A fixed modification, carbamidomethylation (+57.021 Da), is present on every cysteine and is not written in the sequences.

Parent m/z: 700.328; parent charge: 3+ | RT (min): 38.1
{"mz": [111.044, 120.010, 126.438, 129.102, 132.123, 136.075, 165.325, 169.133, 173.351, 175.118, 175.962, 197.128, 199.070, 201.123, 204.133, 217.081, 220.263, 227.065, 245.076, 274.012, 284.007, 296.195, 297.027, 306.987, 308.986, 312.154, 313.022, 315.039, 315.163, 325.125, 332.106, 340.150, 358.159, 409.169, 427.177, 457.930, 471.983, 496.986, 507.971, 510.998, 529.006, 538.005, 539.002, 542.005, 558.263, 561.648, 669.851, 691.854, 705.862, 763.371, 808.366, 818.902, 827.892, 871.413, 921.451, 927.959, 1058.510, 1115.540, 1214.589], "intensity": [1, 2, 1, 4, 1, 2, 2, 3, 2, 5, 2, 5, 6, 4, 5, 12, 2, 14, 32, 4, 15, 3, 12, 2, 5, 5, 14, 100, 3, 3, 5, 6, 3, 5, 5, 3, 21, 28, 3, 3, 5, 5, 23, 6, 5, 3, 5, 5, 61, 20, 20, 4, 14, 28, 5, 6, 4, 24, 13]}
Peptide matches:
1. EDLSEDPVVGHLGTSTEEGK (prob. 99%)
Modified residues: none; Molecular formula: C87H139N23O37; Monoisotopic mass: 2097.9702 Da; Share of listed intensity explained: 51%; Cleavages seen: 11 of 19; Observed mass: 2097.962 Da
Fragment annotation: y2 204.13; y8 808.37; y9 921.45; y10 1058.51; y11 1115.54; y11^2 558.26; y12 1214.59; y14^2 705.86; y15^2 763.37; y16^2 827.89; y17^2 871.41; y18^2 927.96; b2 245.08; b3 358.16; y1-H2O 129.10; y3-H2O 315.16; y16-H2O^2 818.90; b2-H2O 227.07; b3-H2O 340.15; b4-H2O 427.18; a2 217.08; internal-PV-CO 169.13; internal-PV 197.13; internal-LS 201.12; internal-PVV 296.20; internal-DPV 312.15; internal-SED 332.11

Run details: Sample from Homo sapiens. Spectra were acquired by HCD fragmentation.